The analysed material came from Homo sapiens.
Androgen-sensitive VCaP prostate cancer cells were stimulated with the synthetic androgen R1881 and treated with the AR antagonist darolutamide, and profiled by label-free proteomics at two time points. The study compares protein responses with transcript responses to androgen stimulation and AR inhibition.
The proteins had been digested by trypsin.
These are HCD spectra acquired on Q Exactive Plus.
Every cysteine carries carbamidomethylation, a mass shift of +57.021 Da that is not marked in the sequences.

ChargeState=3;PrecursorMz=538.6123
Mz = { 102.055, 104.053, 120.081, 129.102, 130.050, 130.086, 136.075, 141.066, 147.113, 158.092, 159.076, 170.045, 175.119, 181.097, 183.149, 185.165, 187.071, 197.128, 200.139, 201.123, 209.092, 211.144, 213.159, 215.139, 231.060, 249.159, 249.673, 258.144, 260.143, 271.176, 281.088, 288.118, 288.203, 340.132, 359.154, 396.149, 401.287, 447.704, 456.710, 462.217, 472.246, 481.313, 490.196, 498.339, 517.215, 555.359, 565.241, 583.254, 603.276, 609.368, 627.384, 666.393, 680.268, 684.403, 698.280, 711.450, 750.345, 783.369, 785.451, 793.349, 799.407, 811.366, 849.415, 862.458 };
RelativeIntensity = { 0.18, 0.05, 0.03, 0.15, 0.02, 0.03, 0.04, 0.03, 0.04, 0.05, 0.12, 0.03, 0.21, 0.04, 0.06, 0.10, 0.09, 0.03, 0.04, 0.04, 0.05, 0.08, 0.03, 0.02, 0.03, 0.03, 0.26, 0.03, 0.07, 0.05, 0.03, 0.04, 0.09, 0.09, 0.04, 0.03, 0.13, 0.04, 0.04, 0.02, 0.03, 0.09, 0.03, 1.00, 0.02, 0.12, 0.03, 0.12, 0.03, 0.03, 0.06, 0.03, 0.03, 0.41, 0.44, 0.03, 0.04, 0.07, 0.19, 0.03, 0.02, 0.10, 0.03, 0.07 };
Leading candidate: EPMKDDITGEPLIR
Estimated confidence: very high
Elemental formula: C69H116N18O24S | Calculated monoisotopic mass: 1612.8131 Da | Matched intensity: 76% | Backbone bonds with an ion: 7 of 13 | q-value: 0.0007 | Precursor neutral mass: 1612.815 Da | Order taken from the database: E1-I7
Ions assigned: 102.055 = a1, 104.053 = imm M, 141.066 = int. TG-H2O, 158.092 = y1-NH3, 159.076 = int. TG, 175.119 = y1, 183.149 = int. PL-CO, 187.071 = int. GE, 197.128 = int. IT-H2O, 209.092 = b2-H2O, 211.144 = int. PL, 215.139 = int. IT, 231.060 = int. DD, 249.673 = y4++, 260.143 = int. MK, 271.176 = y2-NH3, 288.118 = int. TGE, 288.203 = y2, 340.132 = b3-H2O, 359.154 = int. KDD, 401.287 = y3, 456.710 = b8-H2O++, 481.313 = y4-NH3, 490.196 = int. MKDD, 498.339 = y4, 583.254 = b5-H2O, 609.368 = y5-H2O, 627.384 = y5, 666.393 = y6-H2O, 684.403 = y6, 698.280 = b6-H2O, 785.451 = y7, 811.366 = b7-H2O